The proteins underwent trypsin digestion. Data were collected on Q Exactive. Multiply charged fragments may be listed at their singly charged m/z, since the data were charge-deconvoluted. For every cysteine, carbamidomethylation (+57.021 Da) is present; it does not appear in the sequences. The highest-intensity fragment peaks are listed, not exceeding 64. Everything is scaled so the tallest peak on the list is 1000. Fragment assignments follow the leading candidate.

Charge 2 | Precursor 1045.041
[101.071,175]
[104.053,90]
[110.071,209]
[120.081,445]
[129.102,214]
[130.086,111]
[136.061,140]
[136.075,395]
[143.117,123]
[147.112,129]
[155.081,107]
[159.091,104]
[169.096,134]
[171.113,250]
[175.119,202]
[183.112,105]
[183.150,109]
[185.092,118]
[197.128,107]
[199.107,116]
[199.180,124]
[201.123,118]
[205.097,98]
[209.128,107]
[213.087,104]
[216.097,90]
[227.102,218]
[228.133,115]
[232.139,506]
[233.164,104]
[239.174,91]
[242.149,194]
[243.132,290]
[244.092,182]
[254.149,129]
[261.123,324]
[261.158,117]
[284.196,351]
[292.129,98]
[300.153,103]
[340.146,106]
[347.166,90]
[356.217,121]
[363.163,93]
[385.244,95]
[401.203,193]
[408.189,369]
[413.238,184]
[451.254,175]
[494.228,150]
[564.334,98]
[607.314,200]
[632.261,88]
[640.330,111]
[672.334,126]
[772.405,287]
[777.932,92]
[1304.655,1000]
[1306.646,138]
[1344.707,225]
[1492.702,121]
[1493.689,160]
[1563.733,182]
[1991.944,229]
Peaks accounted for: 175.119 (y1); 232.139 (y2); 347.166 (y3); 494.228 (y4); 607.314 (y5); 1304.655 (y12); 1492.702 (y14); 1563.733 (y15); 171.113 (b2); 284.196 (b3); 413.238 (b4); 143.117 (a2); 385.244 (a4); 242.149 (LAG internal); 356.217 (LLE internal); 101.071 (Imm-Q); 104.053 (Imm-M); 120.081 (Imm-F)
Rank 1: GLLELAGMPTSGQQVLFDGR
Estimated confidence: 0.99
Modifications: none | Elemental formula: C91H149N25O29S | Calculated monoisotopic mass: 2088.0674 Da | Share of listed intensity explained: 39% | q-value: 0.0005 | Precursor neutral mass: 2088.067 Da